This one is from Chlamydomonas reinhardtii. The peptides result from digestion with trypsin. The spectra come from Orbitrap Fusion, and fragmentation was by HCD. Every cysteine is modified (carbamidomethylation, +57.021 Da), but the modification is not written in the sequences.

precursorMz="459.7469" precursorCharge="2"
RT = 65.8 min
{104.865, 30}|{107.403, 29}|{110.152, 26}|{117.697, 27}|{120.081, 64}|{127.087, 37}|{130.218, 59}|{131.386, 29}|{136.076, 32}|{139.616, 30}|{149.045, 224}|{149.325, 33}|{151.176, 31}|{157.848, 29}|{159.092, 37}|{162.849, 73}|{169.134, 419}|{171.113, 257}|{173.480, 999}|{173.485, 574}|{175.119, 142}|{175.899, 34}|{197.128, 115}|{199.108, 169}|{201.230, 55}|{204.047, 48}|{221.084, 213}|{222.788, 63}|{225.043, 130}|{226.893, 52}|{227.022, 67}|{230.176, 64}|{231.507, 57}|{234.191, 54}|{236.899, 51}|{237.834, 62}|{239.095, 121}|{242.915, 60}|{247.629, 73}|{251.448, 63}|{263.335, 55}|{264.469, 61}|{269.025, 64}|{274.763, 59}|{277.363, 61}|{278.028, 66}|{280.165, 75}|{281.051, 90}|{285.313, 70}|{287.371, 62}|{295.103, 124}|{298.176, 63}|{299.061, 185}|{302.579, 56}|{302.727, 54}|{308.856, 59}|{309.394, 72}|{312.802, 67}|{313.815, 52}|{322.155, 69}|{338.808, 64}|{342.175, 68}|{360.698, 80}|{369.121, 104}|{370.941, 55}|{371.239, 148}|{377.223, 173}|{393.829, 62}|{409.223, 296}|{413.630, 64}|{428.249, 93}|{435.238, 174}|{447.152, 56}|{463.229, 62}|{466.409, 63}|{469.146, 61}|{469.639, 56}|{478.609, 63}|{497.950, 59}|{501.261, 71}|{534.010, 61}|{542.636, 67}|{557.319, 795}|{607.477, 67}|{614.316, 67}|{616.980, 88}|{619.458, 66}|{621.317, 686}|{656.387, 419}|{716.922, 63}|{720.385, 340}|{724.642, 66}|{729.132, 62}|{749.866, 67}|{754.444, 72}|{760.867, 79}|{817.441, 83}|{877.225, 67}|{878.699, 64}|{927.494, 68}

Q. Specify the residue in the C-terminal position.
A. Arginine, R.

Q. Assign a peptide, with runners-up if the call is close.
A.
  TPVWLM(ox)R (0.99)

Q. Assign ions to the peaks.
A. 175.119 y1 +R; 322.155 y2 +M(ox); 435.238 y3 +L; 621.317 y4 +W; 720.385 y5 +V; 360.698 y5^2+; 817.441 y6 +P; 409.223 y6^2+; 199.108 b2 +TP; 298.176 b3 +V; 371.239 y3-64; 557.319 y4-64; 656.387 y5-64; 377.223 y6-64^2+; 280.165 b3-18; 171.113 a2; 159.092 immonium W

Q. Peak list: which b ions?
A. b2 and b3.

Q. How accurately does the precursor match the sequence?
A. The calculated m/z comes out at 459.7469, for an error of -0.1 ppm.

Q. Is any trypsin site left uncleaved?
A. No missed cleavages.

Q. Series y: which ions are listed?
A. y1, y2, y3, y4, y5 and y6.